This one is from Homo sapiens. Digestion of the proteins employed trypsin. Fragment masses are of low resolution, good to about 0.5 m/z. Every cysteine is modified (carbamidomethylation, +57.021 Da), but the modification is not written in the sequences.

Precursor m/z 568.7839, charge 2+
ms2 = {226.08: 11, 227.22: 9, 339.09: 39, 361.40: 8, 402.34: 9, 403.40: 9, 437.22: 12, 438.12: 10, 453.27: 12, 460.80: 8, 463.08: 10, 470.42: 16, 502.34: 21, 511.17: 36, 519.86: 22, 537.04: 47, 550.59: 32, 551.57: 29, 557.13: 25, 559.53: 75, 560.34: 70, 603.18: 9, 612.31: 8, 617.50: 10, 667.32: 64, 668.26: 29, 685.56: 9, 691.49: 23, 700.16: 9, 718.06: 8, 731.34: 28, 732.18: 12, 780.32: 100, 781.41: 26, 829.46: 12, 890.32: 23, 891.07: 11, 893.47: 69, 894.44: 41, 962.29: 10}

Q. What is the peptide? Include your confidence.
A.
- DKLITEM(+15.99)DR (99%)

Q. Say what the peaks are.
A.
ion	m/z
b2-18	226.08
y3	437.22
b4-17	453.27
b4	470.42
y8^2	511.17
precursor-18^2	559.53
y5	667.32
y5 M+1	668.26
y6	780.32
y6 M+1	781.41
b7-18	829.46
y7	893.47
y7 M+1	894.44

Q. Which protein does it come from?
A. Golgin subfamily B member 1 (GOLGB1, Q14789), residues 1549 to 1557.

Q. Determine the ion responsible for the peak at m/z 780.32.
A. m/z 780.32 is due to y6, that is, the last 6 residues (ITEMDR), charge 1+.

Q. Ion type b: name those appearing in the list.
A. b4.